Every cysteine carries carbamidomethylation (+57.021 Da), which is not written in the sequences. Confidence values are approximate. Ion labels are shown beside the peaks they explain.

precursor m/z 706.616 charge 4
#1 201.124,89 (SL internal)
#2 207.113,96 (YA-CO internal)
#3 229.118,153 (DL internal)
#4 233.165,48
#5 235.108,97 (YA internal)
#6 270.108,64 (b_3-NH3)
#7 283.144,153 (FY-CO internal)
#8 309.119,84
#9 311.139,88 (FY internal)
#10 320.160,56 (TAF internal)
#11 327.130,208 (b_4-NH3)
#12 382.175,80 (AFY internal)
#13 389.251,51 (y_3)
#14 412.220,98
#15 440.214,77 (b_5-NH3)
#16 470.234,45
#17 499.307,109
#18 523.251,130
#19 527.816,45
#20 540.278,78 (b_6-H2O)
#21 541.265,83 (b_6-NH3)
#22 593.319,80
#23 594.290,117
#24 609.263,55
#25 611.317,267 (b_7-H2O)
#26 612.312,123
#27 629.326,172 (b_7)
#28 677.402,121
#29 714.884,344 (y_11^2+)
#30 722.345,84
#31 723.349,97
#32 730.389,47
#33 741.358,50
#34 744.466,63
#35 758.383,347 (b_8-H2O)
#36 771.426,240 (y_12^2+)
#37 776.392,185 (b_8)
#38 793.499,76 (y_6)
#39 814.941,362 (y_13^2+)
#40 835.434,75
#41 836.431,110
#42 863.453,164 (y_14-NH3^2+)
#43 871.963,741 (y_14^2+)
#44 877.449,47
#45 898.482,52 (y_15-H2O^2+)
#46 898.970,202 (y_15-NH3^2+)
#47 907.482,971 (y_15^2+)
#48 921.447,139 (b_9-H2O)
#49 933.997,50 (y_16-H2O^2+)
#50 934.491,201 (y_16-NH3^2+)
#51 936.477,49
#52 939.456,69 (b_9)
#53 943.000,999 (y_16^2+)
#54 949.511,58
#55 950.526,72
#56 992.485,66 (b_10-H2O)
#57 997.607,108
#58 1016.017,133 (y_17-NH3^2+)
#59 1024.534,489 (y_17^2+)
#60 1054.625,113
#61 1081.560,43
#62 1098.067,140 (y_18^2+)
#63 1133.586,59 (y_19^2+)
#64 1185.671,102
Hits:
  QGTGLTAFYAANSLSNYRDLYKTLR 90%
Modifications: none
Intensity explained: 78%
Cleavages seen: 11 of 24
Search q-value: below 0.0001
Source protein: Alkaline phosphatase (MXAN_1389, Q1DCH7)
Protein positions: 236-260
Observed mass: 2822.435 Da
Order not shown by the fragments: Q1-T6, S15-D19, L20-K22, T23-R25

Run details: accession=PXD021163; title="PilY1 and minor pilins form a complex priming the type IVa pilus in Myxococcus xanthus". Sample species: Myxococcus xanthus DK 1622. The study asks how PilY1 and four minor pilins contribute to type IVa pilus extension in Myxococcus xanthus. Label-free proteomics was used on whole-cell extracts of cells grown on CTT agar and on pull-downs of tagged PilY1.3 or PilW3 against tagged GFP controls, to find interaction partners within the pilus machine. Sample conditions: strain: DK1622 derivative. The digest was prepared with trypsin. Measured on Q Exactive.